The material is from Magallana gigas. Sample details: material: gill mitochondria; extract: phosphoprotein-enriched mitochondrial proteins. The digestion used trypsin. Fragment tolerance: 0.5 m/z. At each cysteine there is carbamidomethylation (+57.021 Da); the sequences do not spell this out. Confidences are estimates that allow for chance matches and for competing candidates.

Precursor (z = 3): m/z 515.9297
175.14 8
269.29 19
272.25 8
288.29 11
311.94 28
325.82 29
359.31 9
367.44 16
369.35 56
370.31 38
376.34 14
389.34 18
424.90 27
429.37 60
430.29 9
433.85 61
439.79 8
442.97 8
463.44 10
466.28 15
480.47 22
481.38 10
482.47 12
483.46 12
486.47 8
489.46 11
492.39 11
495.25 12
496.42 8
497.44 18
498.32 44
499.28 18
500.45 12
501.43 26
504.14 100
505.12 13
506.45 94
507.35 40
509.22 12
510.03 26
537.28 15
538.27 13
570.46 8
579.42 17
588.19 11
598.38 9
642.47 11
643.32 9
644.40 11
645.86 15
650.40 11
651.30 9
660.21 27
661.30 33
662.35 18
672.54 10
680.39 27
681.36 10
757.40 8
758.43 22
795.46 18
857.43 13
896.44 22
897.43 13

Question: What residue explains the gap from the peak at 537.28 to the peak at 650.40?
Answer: The gap is 113.12, which matches leucine or isoleucine (L/I), residue mass 113.08.

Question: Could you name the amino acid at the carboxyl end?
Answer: Arginine (R)

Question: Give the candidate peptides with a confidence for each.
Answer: {"ARDHGLTDYQTIR": "99%"}

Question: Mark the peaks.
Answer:
175.14  y1
269.29  b5++
288.29  y2
325.82  b6++
376.34  b7++
389.34  y3
433.85  b8++
506.45  b9-H2O++
537.28  b5
579.42  b10++
650.40  b6
680.39  y5
681.36  y5 M+1
795.46  y6
896.44  y7
897.43  y7 M+1

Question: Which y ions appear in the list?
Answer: y1, y2, y3, y5, y6 and y7.

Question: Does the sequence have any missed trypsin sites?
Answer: 1 left uncut: after R2.

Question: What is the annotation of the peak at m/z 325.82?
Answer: The peak at m/z 325.82 is assigned to b6++, which represents the first 6 residues (ARDHGL), charge 2+.